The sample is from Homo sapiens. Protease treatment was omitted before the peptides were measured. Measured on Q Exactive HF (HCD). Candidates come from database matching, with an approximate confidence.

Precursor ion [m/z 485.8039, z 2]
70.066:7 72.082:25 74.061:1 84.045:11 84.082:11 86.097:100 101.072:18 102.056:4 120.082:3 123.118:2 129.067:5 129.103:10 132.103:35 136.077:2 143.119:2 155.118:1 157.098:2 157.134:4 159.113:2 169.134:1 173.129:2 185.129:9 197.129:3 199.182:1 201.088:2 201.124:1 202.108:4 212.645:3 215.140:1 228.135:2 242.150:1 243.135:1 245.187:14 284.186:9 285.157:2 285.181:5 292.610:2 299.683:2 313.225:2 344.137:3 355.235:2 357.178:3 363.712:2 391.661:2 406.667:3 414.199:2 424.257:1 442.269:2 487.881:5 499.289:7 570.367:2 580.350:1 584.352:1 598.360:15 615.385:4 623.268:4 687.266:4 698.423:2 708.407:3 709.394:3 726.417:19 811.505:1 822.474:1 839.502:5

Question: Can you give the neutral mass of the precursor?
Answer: From (m/z − 1.00728) × 2 we get 969.593 Da.

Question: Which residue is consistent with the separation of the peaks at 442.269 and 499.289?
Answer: Gap of 57.020 observed, consistent with residue mass 57.021 for glycine (G).

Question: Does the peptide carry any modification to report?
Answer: No, none to report.

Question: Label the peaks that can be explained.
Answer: 132.103 [y1 +L], 245.187 [y2 +L], 313.225 [b3 +KLA], 442.269 [b4 +E], 499.289 [b5 +G], 598.360 [b6 +V], 299.683 [b6^2+], 726.417 [b7 +Q], 363.712 [b7^2+], 839.502 [b8 +L], 355.235 [y3-H2O], 424.257 [b4-H2O], 580.350 [b6-H2O], 708.407 [b7-H2O], 709.394 [b7-NH3], 822.474 [b8-NH3], 570.367 [a6], 698.423 [a7], 811.505 [a8], 129.103 [internal-GV-CO], 157.098 [internal-GV], 157.134 [internal-LA-CO], 185.129 [internal-LA], 201.088 [internal-AE], 228.135 [internal-VQ], 242.150 [internal-QL], 285.157 [internal-GVQ], 357.178 [internal-AEGV], 414.199 [internal-EGVQ], 72.082 [imm. V], 84.045 [imm. E-H2O], 84.082 [imm. K-NH3], 86.097 [imm. L/I], 101.072 [imm. Q], 102.056 [imm. E]

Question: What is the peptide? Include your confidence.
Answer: KLAEGVQLL (high, 99%)

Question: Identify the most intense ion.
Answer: m/z 86.097 is imm. L/I: the immonium ion of leucine or isoleucine.